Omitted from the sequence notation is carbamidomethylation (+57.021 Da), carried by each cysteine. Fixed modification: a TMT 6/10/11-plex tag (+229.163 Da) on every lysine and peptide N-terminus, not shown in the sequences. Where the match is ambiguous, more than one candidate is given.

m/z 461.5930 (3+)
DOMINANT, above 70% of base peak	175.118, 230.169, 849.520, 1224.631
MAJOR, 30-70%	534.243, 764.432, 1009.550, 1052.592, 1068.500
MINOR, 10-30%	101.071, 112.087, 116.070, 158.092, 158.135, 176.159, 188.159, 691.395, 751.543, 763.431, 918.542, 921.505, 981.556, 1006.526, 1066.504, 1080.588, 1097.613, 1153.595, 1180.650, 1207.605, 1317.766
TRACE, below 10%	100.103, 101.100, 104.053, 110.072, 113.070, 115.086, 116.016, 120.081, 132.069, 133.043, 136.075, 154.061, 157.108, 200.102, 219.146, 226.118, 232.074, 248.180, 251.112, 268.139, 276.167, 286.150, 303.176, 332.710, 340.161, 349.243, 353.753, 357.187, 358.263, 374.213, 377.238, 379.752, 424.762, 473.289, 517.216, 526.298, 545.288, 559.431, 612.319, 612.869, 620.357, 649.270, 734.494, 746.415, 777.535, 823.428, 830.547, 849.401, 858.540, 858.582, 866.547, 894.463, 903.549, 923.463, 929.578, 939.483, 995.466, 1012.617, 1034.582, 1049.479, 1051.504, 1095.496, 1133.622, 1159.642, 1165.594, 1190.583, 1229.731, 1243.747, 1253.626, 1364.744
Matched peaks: imm(Q) (101.071), imm(R-NH3) (112.087), imm(F) (120.081), imm(C(cam)) (133.043), y1-H2O (157.108), y1-NH3 (158.092), y1 (175.118), cleaved tag (230.169), y2-NH3 (286.150), y2 (303.176), a1 (349.243), y3-NH3 (357.187), y3 (374.213), b1 (377.238), y4-NH3 (517.216), y4 (534.243), y5 (649.270), b2 (734.494), b3 (849.520), a4 (981.556), y6 (1006.526), b4 (1009.550), a5 (1052.592), b5 (1080.588)
Candidate sequences:
1) FKDCAQR, 0.99
Modified residues: only the fixed ones; Mass error: +2.1 ppm; Bond coverage: 6 of 6; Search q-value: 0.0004; From protein: Uncharacterized protein (NEMVEDRAFT_v1g91061, A7RRW9); Position in protein: 749-755; Observed mass: 1381.757 Da; Residues the ladder does not order: none

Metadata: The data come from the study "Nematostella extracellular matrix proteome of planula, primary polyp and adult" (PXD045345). Species of origin: Nematostella vectensis. Recorded for this sample: material: decellularized mesoglea (extracellular matrix). Proteins were digested with trypsin. The measurements were made on Q Exactive.